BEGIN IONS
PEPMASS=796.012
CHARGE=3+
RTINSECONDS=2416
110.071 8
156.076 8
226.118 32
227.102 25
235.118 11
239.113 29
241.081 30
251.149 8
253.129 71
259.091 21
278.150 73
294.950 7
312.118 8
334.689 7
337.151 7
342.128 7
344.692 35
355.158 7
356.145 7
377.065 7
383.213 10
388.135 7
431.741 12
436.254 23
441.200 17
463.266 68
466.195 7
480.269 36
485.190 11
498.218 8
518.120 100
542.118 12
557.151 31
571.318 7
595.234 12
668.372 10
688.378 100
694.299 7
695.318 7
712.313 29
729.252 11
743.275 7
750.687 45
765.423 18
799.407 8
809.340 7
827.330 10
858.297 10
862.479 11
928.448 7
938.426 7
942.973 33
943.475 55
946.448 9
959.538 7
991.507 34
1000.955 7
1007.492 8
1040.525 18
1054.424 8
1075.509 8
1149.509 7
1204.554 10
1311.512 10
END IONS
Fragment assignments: 156.076 y1 +H, 253.129 y2 +P, 463.266 y4 +PL, 688.378 y6 +PQ, 344.692 y6++, 946.448 y8 +EE, 1075.509 y9 +E, 1204.554 y10 +E, 259.091 b2 +EE, 712.313 b7, 827.330 b8 +D, 1311.512 b12, 235.118 y2-H2O, 799.407 y7-H2O, 928.448 y8-H2O, 241.081 b2-H2O, 312.118 b3-H2O, 466.195 b5-H2O, 595.234 b6-H2O, 694.299 b7-H2O, 809.340 b8-H2O, 226.118 int(AGP), 337.151 int(EPQ-H2O), 342.128 int(DPE), 355.158 int(EPQ), 356.145 int(PEE), 388.135 int(EEE), 436.254 int(PQPL), 441.200 int(PEVD), 485.190 int(PEEE), 743.275 int(PEEEEE), 110.071 immonium H
Leading candidate: EEAGPEVDPEEEEEEPQPLPH
How sure: very strong, 99%
Mods: none
Molecular formula: C101H148N24O43
Calculated mass: 2385.0132 Da
Protein: Lysine-specific demethylase 4B (KDM4B, O94953)
Neutral mass: 2385.014 Da
Residues whose order the peaks leave open: A3-V7, P9-E11, P16-Q17, P18-L19

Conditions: Species of origin: Homo sapiens. Peptides were fragmented with HCD.